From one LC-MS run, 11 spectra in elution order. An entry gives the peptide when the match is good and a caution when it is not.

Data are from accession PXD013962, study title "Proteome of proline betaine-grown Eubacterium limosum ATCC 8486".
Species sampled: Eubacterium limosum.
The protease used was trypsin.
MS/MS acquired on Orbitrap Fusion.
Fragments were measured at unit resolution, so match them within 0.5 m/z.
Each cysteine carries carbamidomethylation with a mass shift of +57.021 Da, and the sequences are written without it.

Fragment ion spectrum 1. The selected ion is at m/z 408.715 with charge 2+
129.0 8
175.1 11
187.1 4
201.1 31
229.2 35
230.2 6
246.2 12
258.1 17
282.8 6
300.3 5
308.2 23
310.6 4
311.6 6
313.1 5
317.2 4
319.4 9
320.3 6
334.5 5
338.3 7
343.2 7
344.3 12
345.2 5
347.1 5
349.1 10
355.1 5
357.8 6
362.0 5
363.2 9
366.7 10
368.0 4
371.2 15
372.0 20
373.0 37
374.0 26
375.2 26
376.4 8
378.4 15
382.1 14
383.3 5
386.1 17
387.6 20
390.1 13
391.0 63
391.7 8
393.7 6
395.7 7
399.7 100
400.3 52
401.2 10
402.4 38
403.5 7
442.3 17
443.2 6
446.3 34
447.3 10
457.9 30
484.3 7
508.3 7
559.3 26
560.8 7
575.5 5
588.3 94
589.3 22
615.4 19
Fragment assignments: b2+ (129.0), y1+ (175.1), y2+ (246.2), b3+ (258.1), a4+ (343.2), b4+ (371.2), y3+ (375.2), y3+ 13C (376.4), precursor-H2O++ (399.7), b5+ (442.3), b5+ 13C (443.2), y4+ (446.3), y4+ 13C (447.3), y5+ (559.3)
Rank 1: AGELAEAR
Match confidence: fairly high, 95%

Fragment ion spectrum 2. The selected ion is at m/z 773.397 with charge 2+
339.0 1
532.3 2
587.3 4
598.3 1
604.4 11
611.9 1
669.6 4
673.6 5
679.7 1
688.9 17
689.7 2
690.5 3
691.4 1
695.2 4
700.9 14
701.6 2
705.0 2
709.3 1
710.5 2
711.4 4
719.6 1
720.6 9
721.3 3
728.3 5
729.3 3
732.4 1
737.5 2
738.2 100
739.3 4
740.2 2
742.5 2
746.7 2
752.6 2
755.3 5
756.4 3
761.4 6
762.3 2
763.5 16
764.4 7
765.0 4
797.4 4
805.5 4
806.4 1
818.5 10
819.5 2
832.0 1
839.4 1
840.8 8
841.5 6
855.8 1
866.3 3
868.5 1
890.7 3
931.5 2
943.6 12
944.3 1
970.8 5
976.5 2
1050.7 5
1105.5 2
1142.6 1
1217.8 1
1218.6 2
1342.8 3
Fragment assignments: no assignments
Rank 1: no confident match

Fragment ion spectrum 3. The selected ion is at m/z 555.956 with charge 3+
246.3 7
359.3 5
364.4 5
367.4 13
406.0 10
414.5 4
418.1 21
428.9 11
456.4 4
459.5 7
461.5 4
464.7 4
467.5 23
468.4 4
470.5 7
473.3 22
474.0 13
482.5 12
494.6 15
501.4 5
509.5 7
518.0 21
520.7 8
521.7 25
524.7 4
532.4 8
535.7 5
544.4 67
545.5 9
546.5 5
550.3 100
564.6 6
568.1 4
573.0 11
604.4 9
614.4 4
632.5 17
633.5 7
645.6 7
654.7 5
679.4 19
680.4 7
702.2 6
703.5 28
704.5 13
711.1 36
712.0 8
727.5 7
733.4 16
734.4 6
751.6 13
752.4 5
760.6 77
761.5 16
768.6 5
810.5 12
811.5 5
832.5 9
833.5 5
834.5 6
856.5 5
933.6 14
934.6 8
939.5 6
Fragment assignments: no assignments
Rank 1: not identified

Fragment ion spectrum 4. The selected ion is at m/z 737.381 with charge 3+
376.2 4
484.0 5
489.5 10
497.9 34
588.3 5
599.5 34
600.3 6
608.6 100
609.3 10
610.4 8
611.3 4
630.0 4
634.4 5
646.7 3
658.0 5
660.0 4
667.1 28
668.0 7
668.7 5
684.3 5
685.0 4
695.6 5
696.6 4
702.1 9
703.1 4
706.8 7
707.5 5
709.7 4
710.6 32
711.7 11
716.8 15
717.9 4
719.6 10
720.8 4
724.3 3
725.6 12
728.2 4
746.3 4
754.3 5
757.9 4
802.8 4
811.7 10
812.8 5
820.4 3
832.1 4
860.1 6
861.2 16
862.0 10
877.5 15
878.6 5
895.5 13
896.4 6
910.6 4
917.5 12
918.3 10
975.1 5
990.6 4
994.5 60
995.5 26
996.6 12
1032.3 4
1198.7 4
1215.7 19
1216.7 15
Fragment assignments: no assignments
Rank 1: unidentified

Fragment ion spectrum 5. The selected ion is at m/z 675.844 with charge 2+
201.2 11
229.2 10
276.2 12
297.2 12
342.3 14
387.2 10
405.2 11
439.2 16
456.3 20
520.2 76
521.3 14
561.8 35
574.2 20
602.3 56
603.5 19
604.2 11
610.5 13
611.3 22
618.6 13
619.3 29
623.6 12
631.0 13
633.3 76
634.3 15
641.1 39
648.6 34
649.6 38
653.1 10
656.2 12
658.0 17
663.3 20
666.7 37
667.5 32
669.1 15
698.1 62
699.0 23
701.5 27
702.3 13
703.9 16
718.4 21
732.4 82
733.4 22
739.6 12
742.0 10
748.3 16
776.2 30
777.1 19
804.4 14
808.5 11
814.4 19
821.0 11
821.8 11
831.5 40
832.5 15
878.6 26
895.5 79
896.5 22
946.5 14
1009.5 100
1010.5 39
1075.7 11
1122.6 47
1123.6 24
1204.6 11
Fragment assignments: y5+ (520.2), y5+ 13C (521.3), y12++ (619.3), precursor-H2O++ (666.7), b8-NH3+ (814.4), b8+ (831.5), b8+ 13C (832.5), y9+ (896.5), y10+ (1010.5), b12+ (1204.6)
Rank 1: IARNGTAM[+15.9949]TSQGK
Match confidence: medium, 70%
Next best: none of these - very low, 30%

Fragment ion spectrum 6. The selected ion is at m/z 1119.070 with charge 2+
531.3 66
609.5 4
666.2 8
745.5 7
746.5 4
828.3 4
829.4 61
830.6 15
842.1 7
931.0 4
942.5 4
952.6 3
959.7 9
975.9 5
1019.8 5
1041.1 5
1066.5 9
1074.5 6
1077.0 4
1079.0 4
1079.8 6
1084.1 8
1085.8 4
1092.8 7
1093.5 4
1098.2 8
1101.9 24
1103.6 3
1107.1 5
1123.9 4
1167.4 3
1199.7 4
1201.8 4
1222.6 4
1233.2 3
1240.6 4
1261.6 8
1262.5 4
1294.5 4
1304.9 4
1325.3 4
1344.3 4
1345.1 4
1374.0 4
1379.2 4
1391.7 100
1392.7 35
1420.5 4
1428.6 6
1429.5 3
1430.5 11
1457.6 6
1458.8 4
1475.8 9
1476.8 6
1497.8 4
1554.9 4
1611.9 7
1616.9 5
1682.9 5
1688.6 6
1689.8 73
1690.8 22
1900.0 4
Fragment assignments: no assignments
Rank 1: none found

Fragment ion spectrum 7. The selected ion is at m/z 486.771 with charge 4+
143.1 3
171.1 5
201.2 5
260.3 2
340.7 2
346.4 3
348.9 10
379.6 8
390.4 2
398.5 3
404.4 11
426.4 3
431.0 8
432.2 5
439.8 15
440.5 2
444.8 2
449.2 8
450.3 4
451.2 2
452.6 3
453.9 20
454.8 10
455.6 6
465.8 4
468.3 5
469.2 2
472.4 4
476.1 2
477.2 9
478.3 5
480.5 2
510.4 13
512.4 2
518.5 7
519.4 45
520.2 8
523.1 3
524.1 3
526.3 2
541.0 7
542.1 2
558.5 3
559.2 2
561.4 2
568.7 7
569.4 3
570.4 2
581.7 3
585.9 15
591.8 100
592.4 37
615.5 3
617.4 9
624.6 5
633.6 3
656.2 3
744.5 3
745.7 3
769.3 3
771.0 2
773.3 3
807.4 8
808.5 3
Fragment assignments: no assignments
Rank 1: unassigned

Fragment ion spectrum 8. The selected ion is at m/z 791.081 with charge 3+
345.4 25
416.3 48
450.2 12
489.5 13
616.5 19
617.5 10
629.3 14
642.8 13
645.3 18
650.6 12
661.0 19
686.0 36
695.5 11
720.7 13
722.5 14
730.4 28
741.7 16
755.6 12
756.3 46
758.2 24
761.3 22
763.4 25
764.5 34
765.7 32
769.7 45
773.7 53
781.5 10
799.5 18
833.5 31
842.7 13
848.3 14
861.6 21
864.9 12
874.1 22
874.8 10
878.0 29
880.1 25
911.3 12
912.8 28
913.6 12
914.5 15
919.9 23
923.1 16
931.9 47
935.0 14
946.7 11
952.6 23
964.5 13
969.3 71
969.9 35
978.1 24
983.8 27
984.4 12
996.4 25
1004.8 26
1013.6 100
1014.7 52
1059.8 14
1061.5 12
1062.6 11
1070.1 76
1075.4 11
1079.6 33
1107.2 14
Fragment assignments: no assignments
Rank 1: unknown

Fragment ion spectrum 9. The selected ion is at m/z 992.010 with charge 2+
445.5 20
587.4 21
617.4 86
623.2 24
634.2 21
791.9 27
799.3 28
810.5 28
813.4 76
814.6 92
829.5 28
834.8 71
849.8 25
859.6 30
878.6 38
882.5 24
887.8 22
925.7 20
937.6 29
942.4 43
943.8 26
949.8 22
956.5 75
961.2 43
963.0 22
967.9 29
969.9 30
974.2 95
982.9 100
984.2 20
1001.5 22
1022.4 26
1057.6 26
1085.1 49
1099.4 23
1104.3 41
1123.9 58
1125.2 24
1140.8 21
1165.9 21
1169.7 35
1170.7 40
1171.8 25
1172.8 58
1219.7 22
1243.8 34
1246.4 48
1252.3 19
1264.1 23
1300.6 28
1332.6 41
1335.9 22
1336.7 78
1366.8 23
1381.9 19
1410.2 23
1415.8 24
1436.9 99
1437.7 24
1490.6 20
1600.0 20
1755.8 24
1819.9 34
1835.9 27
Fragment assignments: no assignments
Rank 1: not identified

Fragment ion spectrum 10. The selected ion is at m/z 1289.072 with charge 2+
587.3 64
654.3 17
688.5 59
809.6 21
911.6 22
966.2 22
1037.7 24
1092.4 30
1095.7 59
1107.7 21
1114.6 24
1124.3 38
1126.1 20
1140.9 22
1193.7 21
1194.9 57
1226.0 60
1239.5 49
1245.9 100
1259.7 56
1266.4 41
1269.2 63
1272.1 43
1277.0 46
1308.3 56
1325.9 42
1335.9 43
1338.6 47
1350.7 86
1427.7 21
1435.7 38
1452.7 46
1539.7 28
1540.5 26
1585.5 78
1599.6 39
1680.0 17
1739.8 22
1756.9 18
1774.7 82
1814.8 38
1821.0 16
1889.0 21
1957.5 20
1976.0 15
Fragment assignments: no assignments
Rank 1: no confident match

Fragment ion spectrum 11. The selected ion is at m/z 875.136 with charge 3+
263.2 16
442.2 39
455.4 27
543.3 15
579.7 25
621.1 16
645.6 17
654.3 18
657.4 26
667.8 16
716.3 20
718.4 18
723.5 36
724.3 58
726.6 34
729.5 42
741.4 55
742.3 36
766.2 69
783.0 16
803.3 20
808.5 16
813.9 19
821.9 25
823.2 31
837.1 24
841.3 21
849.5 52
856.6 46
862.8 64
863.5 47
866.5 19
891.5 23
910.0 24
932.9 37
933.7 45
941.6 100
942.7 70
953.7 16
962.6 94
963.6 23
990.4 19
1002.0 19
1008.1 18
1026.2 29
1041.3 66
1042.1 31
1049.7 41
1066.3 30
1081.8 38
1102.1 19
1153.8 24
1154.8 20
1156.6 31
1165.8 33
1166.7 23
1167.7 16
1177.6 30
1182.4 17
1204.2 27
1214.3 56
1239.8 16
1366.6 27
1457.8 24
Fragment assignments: no assignments
Rank 1: unassigned